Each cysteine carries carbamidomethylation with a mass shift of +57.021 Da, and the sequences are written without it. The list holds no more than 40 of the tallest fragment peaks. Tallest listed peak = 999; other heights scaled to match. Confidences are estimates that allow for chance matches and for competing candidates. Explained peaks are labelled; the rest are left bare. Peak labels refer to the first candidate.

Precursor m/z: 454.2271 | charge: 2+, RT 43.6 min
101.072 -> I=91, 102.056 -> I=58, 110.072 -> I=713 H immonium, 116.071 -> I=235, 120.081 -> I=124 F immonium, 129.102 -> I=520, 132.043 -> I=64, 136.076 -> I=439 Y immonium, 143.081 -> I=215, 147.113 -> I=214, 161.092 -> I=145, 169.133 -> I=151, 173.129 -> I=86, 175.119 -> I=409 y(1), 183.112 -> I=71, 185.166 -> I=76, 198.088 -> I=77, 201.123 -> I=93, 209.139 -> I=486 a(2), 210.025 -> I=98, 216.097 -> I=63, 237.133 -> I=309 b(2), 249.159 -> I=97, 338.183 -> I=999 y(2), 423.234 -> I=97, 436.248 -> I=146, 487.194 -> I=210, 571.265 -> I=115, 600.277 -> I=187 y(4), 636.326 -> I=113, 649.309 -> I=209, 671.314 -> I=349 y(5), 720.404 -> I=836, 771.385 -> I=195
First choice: HVAFDYR
P(correct): 90%
Competing matches: none
Modifications: none | Molecular formula: C42H58N12O11 | Mass error: +5.3 ppm | Share of listed intensity explained: 48% | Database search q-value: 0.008 | Order not fixed by the main ion series: H1-V2, F4-D5

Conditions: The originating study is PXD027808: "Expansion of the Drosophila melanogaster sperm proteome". The sample comes from Drosophila melanogaster. Sample details: strain: w1118; material: sperm from seminal vesicles; time: 7 days old; medium: cornmeal medium. Protease: trypsin. Instrument for these spectra: Q Exactive.